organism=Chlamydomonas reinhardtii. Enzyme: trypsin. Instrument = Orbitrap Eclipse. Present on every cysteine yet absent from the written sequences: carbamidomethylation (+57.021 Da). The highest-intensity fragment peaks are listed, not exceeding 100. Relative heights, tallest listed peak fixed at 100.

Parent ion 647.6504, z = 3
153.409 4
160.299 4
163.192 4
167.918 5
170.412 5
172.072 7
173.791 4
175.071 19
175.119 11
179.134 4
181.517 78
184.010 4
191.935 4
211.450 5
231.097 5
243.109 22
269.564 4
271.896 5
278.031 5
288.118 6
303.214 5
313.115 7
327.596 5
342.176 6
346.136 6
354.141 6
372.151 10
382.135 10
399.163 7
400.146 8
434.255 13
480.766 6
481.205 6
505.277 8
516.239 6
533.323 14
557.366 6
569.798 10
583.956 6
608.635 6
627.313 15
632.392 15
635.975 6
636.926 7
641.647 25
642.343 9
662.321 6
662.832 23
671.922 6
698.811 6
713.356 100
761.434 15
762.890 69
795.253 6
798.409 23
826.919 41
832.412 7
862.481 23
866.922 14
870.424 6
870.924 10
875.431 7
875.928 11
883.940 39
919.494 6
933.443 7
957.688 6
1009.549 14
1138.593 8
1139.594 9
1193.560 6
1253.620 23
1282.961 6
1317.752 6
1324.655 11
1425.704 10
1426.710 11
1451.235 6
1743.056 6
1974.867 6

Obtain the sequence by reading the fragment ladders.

Precursor: m/z 647.6504; charge: 3+; neutral mass: 1939.929 Da.

Stepping through the y ions from the C-terminus, beginning from water plus a proton (19.018):
y1 175.119: +156.101 = R
y2 303.214: +128.095 = K
y3 434.255: +131.041 = M
y4 533.323: +99.068 = V
y5 632.392: +99.069 = V
y6 761.434: +129.042 = E
y7 862.481: +101.047 = T
y8 1009.549: +147.068 = F
y9 1138.593: +129.044 = E
y10 1253.620: +115.027 = D
y11 1324.655: +71.035 = A
y12 1425.704: +101.049 = T
The last y ion falls 515.23 short of MH+, which corresponds to residues left unassigned

b ladder, read from the N-terminal end, beginning with a proton (1.007):
b2 175.071: +174.064 = perhaps S + S
b4 346.136: +171.065 = perhaps G + N (order unknown)
b6 516.239: +170.103 = perhaps A + V, or G + L/I (order unknown)

These singly charged ions give only part of the sequence: <gap 174.064><gap 171.065><gap 170.103>TADEFTEVVMKR.

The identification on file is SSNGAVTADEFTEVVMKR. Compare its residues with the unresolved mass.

174.064 Da is SS, whose residues add up to 174.064.
171.065 Da is NG, whose residues add up to 171.064.
170.103 Da is AV, whose residues add up to 170.106.
Peptide mass: 1939.931 Da (calculated).

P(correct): 99%
Annotated peaks:
mz,ion
175.119,y1 +R
303.214,y2 +K
434.255,y3 +M
533.323,y4 +V
632.392,y5 +V
761.434,y6 +E
862.481,y7 +T
1009.549,y8 +F
505.277,y8++
1138.593,y9 +E
569.798,y9++
1253.620,y10 +D
627.313,y10++
1324.655,y11 +A
662.832,y11++
1425.704,y12 +T
713.356,y12++
762.890,y13++ +V
798.409,y14++ +A
826.919,y15++ +G
883.940,y16++ +N
175.071,b2 +SS
346.136,b4 +NG
516.239,b6 +AV
875.431,y16-NH3++
399.163,b5-H2O
400.146,b5-NH3
641.647,parent-H2O+++
172.072,int(NG)
231.097,int(TE)
243.109,int(NGA)
288.118,int(TAD)
342.176,int(NGAV)
875.928,y16-NH3++ M+1
1139.594,y9 M+1
1426.710,y12 M+1